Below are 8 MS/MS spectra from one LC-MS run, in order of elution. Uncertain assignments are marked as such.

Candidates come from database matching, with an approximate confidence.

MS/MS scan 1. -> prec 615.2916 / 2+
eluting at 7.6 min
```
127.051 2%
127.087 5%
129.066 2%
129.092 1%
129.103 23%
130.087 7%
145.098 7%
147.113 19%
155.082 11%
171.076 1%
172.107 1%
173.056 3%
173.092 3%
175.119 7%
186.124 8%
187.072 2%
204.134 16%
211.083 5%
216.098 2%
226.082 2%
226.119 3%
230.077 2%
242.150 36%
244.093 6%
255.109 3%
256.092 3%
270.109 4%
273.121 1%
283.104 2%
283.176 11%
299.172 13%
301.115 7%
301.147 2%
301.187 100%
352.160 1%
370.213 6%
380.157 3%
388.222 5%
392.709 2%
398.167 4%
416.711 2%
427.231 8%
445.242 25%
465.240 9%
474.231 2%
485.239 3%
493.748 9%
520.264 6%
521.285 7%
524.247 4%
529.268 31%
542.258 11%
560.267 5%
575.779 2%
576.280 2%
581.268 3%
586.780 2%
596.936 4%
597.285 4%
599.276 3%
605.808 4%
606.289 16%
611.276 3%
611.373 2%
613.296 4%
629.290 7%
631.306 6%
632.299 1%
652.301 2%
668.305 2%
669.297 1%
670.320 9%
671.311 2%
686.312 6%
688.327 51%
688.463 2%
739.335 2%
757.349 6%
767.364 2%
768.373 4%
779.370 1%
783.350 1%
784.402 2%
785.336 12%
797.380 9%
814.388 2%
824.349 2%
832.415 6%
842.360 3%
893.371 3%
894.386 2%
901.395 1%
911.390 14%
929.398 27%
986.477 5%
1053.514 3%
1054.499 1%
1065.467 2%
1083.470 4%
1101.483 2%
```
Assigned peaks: nothing assigned
Peptide call: no peptide assigned
Measured neutral mass: 1228.569 Da

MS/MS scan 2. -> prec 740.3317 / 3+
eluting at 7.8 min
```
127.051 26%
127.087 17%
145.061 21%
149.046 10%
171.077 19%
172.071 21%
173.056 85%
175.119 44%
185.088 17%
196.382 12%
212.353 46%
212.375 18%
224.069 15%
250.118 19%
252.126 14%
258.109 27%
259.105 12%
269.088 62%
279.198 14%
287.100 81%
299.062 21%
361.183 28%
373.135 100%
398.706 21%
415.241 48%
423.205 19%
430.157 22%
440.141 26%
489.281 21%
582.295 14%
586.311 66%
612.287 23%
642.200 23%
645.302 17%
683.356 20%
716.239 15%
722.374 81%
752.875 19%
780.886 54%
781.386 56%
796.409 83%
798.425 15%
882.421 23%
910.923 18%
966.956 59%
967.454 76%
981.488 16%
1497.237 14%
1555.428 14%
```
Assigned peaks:
* 175.119 = y1
* 361.183 = y3
* 489.281 = y4
* 683.356 = y6
* 796.409 = y7
* 398.706 = y7++
* 981.488 = y9
* 780.886 = y15++
* 966.956 = y19++
* 173.056 = b2
* 287.100 = b3
* 716.239 = b8
* 269.088 = b3-H2O
* 440.141 = b5-NH3
* 642.200 = b7-NH3
* 145.061 = a2
* 259.105 = a3
* 171.077 = int P[Oxidation]G
* 172.071 = int GN
* 258.109 = int P[Oxidation]GS
* 373.135 = int P[Oxidation]GSD
* 430.157 = int P[Oxidation]GSDG
* 781.386 = y15++ iso1
* 967.454 = y19++ iso1
Peptide call: DGNP[Oxidation]GSDGPPGRDGQP[Oxidation]GHKGER (35%); else something else (65%)
Measured neutral mass: 2217.973 Da

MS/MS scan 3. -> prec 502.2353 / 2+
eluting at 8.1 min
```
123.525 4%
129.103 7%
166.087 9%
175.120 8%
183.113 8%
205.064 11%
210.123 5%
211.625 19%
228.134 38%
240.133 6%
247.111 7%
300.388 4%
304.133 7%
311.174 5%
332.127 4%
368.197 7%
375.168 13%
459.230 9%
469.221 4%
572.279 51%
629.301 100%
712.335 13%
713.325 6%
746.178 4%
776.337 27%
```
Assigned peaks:
* 175.120 = y1
* 459.230 = y4
* 572.279 = y5
* 629.301 = y6
* 776.337 = y7
* 228.134 = b3
* 375.168 = b4
* 712.335 = y7-CH4SO
* 210.123 = b3-H2O
* 311.174 = b4-CH4SO
* 368.197 = b5-CH4SO
* 205.064 = int M[Oxidation]G
* 247.111 = int VM[Oxidation]
* 304.133 = int GVM[Oxidation]
Peptide call: AGVM[Oxidation]GP[Oxidation]P[Oxidation]GNR (75%); else something else (25%)
Measured neutral mass: 1002.456 Da

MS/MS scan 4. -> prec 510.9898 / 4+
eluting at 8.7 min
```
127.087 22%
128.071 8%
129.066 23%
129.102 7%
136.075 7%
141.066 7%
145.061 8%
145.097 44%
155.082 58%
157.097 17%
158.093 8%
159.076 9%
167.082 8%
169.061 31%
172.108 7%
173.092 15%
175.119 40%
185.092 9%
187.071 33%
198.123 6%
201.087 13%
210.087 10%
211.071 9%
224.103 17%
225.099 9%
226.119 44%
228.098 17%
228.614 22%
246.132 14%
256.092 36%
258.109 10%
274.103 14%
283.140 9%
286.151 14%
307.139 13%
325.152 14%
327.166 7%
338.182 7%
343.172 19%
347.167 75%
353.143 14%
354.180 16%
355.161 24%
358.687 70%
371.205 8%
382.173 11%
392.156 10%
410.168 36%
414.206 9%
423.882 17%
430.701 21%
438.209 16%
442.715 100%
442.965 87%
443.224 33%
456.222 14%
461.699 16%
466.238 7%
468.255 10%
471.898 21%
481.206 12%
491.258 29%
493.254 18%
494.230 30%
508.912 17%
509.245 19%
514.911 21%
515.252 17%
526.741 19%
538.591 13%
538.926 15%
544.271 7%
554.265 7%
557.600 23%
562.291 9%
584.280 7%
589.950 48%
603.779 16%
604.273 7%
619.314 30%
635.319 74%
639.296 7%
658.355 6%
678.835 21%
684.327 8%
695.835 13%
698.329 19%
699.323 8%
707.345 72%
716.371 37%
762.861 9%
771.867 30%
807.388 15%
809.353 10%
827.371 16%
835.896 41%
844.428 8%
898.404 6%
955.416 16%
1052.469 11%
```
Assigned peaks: nothing assigned
Peptide call: unknown
Measured neutral mass: 2039.930 Da

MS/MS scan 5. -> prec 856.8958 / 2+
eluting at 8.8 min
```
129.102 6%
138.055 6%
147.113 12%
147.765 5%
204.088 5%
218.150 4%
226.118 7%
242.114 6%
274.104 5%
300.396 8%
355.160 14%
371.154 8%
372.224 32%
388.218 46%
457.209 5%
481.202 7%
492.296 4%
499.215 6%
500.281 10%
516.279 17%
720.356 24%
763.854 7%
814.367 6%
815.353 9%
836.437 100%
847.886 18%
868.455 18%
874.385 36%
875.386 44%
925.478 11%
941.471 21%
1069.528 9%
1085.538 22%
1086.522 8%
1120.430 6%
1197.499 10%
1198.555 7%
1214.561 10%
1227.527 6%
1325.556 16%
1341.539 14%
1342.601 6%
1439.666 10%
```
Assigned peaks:
* 147.113 = y1
* 218.150 = y2
* 388.218 = y4
* 516.279 = y6
* 941.471 = y10
* 1085.538 = y12
* 1214.561 = y13
* 1342.601 = y15
* 1439.666 = y16
* 720.356 = y16++
* 763.854 = y17++
* 274.104 = b3
* 371.154 = b4
* 499.215 = b6
* 1197.499 = b13
* 1325.556 = b15
* 129.102 = y1-H2O
* 481.202 = b6-H2O
* 847.886 = precursor-H2O++
* 226.118 = int PGA
* 242.114 = int GSP
* 355.160 = int PGAE
Peptide call: EGSPGAEGSPGRDGAP[Oxidation]GAK (65%); else EGSPGAEGSP[Oxidation]GRDGAPGAK (5%); else something else (30%)
Measured neutral mass: 1711.777 Da

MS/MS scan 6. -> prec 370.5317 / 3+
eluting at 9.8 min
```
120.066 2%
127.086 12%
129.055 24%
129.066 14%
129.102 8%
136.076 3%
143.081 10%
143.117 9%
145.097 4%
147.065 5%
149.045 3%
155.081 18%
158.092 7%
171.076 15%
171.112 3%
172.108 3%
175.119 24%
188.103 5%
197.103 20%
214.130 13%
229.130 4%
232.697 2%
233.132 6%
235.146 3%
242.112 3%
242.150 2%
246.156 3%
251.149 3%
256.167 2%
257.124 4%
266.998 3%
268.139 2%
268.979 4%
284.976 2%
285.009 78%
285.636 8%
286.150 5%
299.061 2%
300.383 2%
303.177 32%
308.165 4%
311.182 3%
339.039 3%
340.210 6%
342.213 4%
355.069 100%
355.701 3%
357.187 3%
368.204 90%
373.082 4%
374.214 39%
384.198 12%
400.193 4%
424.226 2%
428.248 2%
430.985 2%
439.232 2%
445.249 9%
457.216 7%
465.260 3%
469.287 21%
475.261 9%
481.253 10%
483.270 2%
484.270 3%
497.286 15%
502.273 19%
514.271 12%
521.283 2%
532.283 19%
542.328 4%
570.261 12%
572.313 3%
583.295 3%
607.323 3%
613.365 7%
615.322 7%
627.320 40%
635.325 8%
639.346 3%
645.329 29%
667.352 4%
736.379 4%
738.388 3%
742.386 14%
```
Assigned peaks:
* 175.119 = y1
* 246.156 = y2
* 303.177 = y3
* 374.214 = y4
* 475.261 = y5
* 532.283 = y6
* 645.329 = y7
* 742.386 = y8
* 214.130 = b2
* 311.182 = b3
* 368.204 = b4
* 465.260 = b5
* 233.132 = b5++
* 635.325 = b7
* 736.379 = b8
* 158.092 = y1-NH3
* 229.130 = y2-NH3
* 286.150 = y3-NH3
* 357.187 = y4-NH3
* 514.271 = y6-H2O
* 627.320 = y7-H2O
* 197.103 = b2-NH3
* 340.210 = a4
* 607.323 = a7
* 127.086 = int PG-CO
* 129.066 = int AG
* 143.081 = int P[Oxidation]G-CO
* 155.081 = int PG
* 171.076 = int P[Oxidation]G
Peptide call: GRPGPP[Oxidation]GTAGAR (90%)
Theoretical neutral mass: 1108.5738 Da
Matched intensity: 50%
Protein's organism: Mus musculus
Measured neutral mass: 1108.573 Da
Residues the ladder does not order: G1-R2

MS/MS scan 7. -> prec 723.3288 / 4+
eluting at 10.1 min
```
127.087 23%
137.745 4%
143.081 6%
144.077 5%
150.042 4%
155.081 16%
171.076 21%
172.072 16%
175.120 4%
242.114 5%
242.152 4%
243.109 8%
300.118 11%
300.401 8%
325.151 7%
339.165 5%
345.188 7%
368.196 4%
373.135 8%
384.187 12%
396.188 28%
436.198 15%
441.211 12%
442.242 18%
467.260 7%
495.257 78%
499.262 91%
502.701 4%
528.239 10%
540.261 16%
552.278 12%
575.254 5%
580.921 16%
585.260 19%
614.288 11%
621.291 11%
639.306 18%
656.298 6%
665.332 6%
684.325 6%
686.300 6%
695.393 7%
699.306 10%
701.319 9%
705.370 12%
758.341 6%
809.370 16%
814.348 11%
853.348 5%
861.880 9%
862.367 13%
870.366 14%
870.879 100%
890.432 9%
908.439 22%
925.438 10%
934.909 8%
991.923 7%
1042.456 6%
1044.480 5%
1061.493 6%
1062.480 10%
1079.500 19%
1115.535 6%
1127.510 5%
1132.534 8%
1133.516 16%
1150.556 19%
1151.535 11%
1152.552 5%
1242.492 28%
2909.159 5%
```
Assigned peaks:
* 175.120 = y1
* 345.188 = y3
* 442.242 = y4
* 499.262 = y5
* 614.288 = y6
* 701.319 = y7
* 758.341 = y8
* 436.198 = y9++
* 1042.456 = y11
* 814.348 = y17++
* 870.879 = y18++
* 580.921 = y18+++
* 934.909 = y20++
* 991.923 = y21++
* 155.081 = b2
* 325.151 = b4
* 396.188 = b5
* 495.257 = b6
* 552.278 = b7
* 639.306 = b8
* 809.370 = b10
* 908.439 = b11
* 1079.500 = b13
* 1150.556 = b14
* 861.880 = y18-H2O++
* 862.367 = y18-NH3++
* 621.291 = b8-H2O
* 890.432 = b11-H2O
* 1061.493 = b13-H2O
* 1062.480 = b13-NH3
* 1132.534 = b14-H2O
* 1133.516 = b14-NH3
* 127.087 = a2
* 368.196 = a5
* 467.260 = a6
* 143.081 = int P[Oxidation]G-CO
* 144.077 = int NG-CO
* 171.076 = int P[Oxidation]G
* 172.072 = int NG
* 242.114 = int P[Oxidation]GA
* 243.109 = int NGA
* 300.118 = int P[Oxidation]GE
* 339.165 = int PP[Oxidation]GA
* 373.135 = int P[Oxidation]GSD
* 384.187 = int P[Oxidation]GVN
* 441.211 = int P[Oxidation]GVNG
Peptide call: GPP[Oxidation]GAVGSP[Oxidation]GVNGAP[Oxidation]GEAGRDGNP[Oxidation]GSDGPP[Oxidation]GR (70%); else something else (30%)
Measured neutral mass: 2889.286 Da

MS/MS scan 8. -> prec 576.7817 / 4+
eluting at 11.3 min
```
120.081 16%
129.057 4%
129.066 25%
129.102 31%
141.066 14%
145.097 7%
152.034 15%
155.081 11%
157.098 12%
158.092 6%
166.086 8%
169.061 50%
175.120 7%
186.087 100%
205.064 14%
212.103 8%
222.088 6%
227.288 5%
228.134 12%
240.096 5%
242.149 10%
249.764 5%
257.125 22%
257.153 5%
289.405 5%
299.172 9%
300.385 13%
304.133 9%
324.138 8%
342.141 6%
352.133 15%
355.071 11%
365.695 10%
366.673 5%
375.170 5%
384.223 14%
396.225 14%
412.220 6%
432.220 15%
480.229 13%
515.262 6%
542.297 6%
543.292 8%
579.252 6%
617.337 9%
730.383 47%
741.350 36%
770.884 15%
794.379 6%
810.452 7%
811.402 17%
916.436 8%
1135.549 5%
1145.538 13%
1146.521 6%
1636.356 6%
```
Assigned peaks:
* 175.120 = y1
* 432.220 = y4
* 617.337 = y6
* 730.383 = y7
* 365.695 = y7++
* 916.436 = y9
* 1145.538 = y12
* 770.884 = y16++
* 186.087 = b2
* 257.125 = b3
* 542.297 = y5-H2O
* 543.292 = y5-NH3
* 169.061 = b2-NH3
* 240.096 = b3-NH3
* 158.092 = a2
* 129.066 = int AG
* 129.102 = int GV-CO
* 155.081 = int GP
* 157.098 = int GV
* 205.064 = int M[Oxidation]G
* 228.134 = int AGV
* 299.172 = int P[Oxidation]GK
* 304.133 = int GVM[Oxidation]
* 352.133 = int M[Oxidation]GF
* 375.170 = int AGVM[Oxidation]
* 384.223 = int PKGT
* 396.225 = int P[Oxidation]GPK
* 120.081 = immonium F
Peptide call: GQAGVM[Oxidation]GFP[Oxidation]GPKGTAGEP[Oxidation]GKAGER (35%); else something else (65%)
Measured neutral mass: 2303.098 Da

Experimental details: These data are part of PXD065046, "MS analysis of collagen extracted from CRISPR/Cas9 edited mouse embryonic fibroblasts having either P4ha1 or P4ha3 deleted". Material from Mus musculus was analysed. Collagen was purified from the medium of CRISPR/Cas9 edited mouse embryonic fibroblasts lacking P4ha1 or P4ha3, and analysed by LC-MS/MS to assess proline and 4-hydroxyproline content. The design compares knockout lines with wild type cells. Recorded for this sample: material: purified collagen from cell culture medium. Digestion: trypsin. The instrument in this experiment was Q Exactive HF; ions were fragmented by HCD.